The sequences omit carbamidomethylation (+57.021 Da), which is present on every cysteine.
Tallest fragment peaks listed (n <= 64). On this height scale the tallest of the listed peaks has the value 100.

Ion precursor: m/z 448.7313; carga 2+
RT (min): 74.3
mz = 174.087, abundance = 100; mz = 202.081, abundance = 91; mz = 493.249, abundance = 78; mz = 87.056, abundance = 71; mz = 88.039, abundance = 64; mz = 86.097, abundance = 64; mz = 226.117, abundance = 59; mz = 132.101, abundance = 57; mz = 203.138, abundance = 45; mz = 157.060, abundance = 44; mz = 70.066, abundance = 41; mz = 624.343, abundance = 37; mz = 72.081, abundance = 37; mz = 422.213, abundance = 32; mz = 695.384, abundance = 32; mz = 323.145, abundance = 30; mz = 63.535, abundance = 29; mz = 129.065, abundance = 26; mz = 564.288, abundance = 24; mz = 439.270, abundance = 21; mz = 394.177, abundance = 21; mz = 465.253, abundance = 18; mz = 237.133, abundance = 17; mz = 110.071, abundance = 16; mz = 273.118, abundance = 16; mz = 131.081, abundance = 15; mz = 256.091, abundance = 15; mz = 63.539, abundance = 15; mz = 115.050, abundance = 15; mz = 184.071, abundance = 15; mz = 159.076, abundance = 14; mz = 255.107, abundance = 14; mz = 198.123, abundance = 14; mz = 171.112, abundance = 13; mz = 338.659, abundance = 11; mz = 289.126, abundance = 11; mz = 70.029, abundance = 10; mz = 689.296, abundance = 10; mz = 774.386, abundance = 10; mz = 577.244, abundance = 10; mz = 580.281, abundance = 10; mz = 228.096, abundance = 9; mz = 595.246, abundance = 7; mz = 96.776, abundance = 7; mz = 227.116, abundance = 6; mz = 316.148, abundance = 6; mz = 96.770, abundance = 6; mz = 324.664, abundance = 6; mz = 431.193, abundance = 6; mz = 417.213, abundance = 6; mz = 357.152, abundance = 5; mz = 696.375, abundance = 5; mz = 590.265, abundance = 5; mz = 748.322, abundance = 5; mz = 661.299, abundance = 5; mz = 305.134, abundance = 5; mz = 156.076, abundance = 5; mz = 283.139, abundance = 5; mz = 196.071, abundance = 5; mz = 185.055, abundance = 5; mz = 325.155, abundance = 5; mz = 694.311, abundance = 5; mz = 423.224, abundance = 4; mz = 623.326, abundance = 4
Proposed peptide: NSAYKWK
Posterior probability: 80%
Other possibilities: something else (prob. 20%)
Assignments:
* 624.34 = y4
* 695.38 = y5 +A
* 202.08 = b2 +NS
* 273.12 = b3 +A
* 184.07 = b2-H2O
* 185.06 = b2-NH3
* 255.11 = b3-H2O
* 256.09 = b3-NH3
* 87.06 = a1
* 174.09 = a2

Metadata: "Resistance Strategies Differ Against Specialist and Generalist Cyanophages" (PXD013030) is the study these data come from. Peptides were generated by digestion with trypsin. Instrument = Q Exactive; fragmentation = HCD.